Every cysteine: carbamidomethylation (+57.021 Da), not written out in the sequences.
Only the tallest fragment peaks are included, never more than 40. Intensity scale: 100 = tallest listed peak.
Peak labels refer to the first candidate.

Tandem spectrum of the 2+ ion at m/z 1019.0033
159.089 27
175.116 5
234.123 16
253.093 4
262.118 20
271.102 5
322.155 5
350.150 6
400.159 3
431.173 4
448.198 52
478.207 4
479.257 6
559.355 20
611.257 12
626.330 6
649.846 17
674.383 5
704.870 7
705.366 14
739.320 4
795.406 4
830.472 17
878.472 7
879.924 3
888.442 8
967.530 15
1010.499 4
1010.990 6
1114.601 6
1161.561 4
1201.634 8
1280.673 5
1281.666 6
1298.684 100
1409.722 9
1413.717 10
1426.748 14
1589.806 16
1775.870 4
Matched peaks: 159.089: W immonium, 234.123: a2, 262.118: b2, 322.155: int(WY-CO), 350.150: int(WY), 431.173: b3-NH3, 448.198: b3, 478.207: int(WYQ), 559.355: y5, 611.257: b4, 649.846: y12^2+, 674.383: y6, 704.870: y13-H2O^2+, 705.366: y13-NH3^2+, 739.320: b5, 795.406: y14^2+, 830.472: y8, 879.924: y15-NH3^2+, 888.442: y15^2+, 967.530: y9, 1114.601: y10, 1201.634: y11, 1280.673: y12-H2O, 1281.666: y12-NH3, 1298.684: y12, 1409.722: y13-NH3, 1426.748: y13, 1589.806: y14, 1775.870: y15
First choice: NFWYQPSFHGVDLSALR [99%]
Elemental formula: C96H133N25O25 | Calculated mass: 2035.9904 Da | Precursor mass error: +0.8 ppm | Bond coverage: 10 of 16 | From protein: Histone-arginine methyltransferase CARM1 (CARM1, Q86X55) | Species: Homo sapiens | Neutral mass: 2035.992 Da | Residues the ladder does not order: N1-F2, G10-V11, L13-R17

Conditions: Derived from Homo sapiens. The sample: run type: fraction series; strain: Hep3B; material: cells; health: hepatocellular carcinoma; method: Q Exactive, data-dependent LC-MS/MS; fraction: fraction 17. Which fragmentation method? HCD.